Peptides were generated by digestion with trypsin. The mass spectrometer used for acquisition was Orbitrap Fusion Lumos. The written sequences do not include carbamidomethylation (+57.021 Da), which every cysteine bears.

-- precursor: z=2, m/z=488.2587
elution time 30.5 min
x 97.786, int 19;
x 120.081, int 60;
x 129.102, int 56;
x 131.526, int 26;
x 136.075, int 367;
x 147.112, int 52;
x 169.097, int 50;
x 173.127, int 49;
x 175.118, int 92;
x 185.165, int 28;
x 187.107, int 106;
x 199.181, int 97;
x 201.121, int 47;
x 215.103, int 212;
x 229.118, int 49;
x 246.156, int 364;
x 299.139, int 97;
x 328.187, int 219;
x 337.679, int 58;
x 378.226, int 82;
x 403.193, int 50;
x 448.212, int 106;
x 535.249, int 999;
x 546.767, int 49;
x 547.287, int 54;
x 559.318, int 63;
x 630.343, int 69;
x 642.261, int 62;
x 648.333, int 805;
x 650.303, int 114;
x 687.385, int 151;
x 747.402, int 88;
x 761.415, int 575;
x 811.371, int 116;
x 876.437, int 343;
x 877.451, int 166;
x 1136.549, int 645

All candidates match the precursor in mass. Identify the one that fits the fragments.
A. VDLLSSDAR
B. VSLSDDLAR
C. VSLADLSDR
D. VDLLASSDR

(A)

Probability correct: 0.99
Assigned peaks:
173.127 int LS-CO
175.118 y1
187.107 a2
201.121 int LS
215.103 b2
229.118 int DL
246.156 y2
328.187 b3
448.212 y4
535.249 y5
648.333 y6
761.415 y7
876.437 y8